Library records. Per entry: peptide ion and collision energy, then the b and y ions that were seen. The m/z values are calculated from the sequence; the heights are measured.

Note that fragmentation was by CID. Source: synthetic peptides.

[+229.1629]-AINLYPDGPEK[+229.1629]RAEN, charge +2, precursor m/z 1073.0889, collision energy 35
414.291: 0.03 [b2];
528.334: 0.07 [b3];
565.312: 0.02 [y8++];
641.418: 0.14 [b4];
804.482: 0.29 [b5];
828.972: 0.05 [b11++];
846.500: 0.07 [y5];
901.534: 0.02 [b6];
907.022: 0.04 [b12++];
922.989: 0.02 [y14++];
942.541: 0.06 [b13++];
975.542: 0.03 [y6];
1007.062: 0.28 [b14++];
1016.561: 1.00 [b7];
1129.616: 0.58 [y8];
1299.678: 0.05 [b10];
1341.696: 0.11 [y10];
1504.759: 0.02 [y11]

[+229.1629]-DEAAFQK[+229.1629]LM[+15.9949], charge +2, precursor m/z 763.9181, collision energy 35
279.137: 0.02 [y2];
345.197: 0.39 [b1];
456.265: 0.02 [y5++];
474.240: 0.46 [b2];
491.783: 0.02 [y6++];
527.302: 0.03 [y7++];
545.277: 0.38 [b3];
591.823: 0.02 [y8++];
616.314: 0.61 [b4];
624.853: 0.30 [b7++];
636.395: 0.04 [y3];
681.395: 1.00 [b8++];
891.441: 0.03 [b6];
911.522: 0.21 [y5];
982.559: 0.20 [y6];
1053.596: 0.27 [y7];
1182.639: 0.20 [y8];
1248.699: 0.02 [b7];
1361.783: 0.02 [b8]

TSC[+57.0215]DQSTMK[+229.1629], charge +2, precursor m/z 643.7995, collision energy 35
349.118: 0.03 [b3];
376.276: 0.99 [y1];
412.231: 0.02 [y5++];
464.145: 0.15 [b4];
469.744: 0.05 [y6++];
507.316: 0.62 [y2];
549.760: 0.45 [y7++];
592.203: 0.38 [b5];
593.276: 0.33 [y8++];
608.364: 1.00 [y3];
679.235: 0.17 [b6];
695.396: 0.82 [y4];
780.283: 0.10 [b7];
823.455: 0.29 [y5];
911.323: 0.24 [b8];
938.481: 0.34 [y6];
1098.512: 0.03 [y7]

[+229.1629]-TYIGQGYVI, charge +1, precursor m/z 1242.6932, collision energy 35
494.281: 0.13 [b2];
579.314: 0.04 [y5];
607.365: 0.20 [b3];
664.387: 0.10 [b4];
792.445: 0.25 [b5];
849.467: 0.20 [b6];
912.483: 0.02 [y8];
1012.530: 0.79 [b7];
1111.599: 1.00 [b8]

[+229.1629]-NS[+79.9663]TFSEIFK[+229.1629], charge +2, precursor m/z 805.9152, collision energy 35
344.213: 0.11 [b1];
376.276: 0.23 [y1];
511.211: 0.07 [b2];
523.344: 0.29 [y2];
612.259: 0.01 [b3];
634.312: 0.02 [y8++];
636.428: 0.30 [y3];
759.328: 0.15 [b4];
765.471: 1.00 [y4];
846.360: 0.01 [b5];
852.503: 0.24 [y5];
975.402: 0.08 [b6];
999.571: 0.23 [y6];
1088.486: 0.13 [b7];
1100.619: 0.52 [y7];
1235.555: 0.11 [b8];
1267.617: 0.05 [y8]

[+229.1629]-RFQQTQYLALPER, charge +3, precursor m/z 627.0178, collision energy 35
201.111: 0.01 [y3++];
267.173: 0.01 [b2++];
331.203: 0.03 [b3++];
386.271: 0.02 [b1];
395.232: 0.02 [b4++];
401.214: 0.18 [y3];
445.756: 0.06 [b5++];
495.274: 0.01 [y8++];
509.785: 0.31 [b6++];
514.298: 0.14 [y4];
533.340: 0.03 [b2];
585.336: 0.45 [y5];
591.317: 0.50 [b7++];
609.828: 0.08 [y10++];
647.859: 0.47 [b8++];
661.398: 0.06 [b3];
683.377: 1.00 [b9++];
698.420: 0.30 [y6];
739.919: 0.54 [b10++];
788.446: 0.03 [b11++];
789.457: 0.03 [b4];
852.967: 0.34 [b12++];
861.483: 0.65 [y7];
890.505: 0.03 [b5];
989.541: 0.07 [y8];
1018.563: 0.05 [b6];
1090.589: 0.03 [y9];
1181.626: 0.04 [b7];
1365.748: 0.02 [b9];
1478.832: 0.03 [b10]

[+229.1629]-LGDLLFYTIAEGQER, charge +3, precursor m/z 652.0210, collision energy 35
304.162: 0.08 [y2];
343.254: 0.02 [b1];
401.706: 0.05 [y7++];
432.220: 0.15 [y3];
452.230: 0.05 [y8++];
489.242: 0.77 [y4];
515.303: 0.05 [b3];
533.762: 0.10 [y9++];
607.296: 0.15 [y10++];
618.284: 0.65 [y5];
628.387: 0.15 [b4];
689.321: 1.00 [y6];
741.471: 0.25 [b5];
777.894: 0.02 [y13++];
802.405: 0.12 [y7];
806.404: 0.05 [y14++];
888.539: 0.27 [b6];
903.453: 0.10 [y8];
1051.603: 0.08 [b7];
1066.516: 0.02 [y9];
1152.650: 0.08 [b8];
1265.734: 0.05 [b9]

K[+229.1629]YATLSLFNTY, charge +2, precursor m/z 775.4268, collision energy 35
283.129: 0.02 [y2];
397.172: 0.03 [y3];
503.810: 0.04 [b7++];
521.328: 0.06 [b2];
544.240: 0.06 [y4];
577.345: 0.07 [b8++];
592.366: 0.06 [b3];
634.366: 0.14 [b9++];
657.324: 0.03 [y5];
684.890: 1.00 [b10++];
693.413: 0.15 [b4];
744.356: 0.12 [y6];
806.497: 0.14 [b5];
857.440: 0.04 [y7];
893.529: 0.08 [b6];
958.488: 0.02 [y8];
1006.613: 0.21 [b7];
1029.525: 0.16 [y9];
1153.682: 0.23 [b8];
1267.725: 0.04 [b9]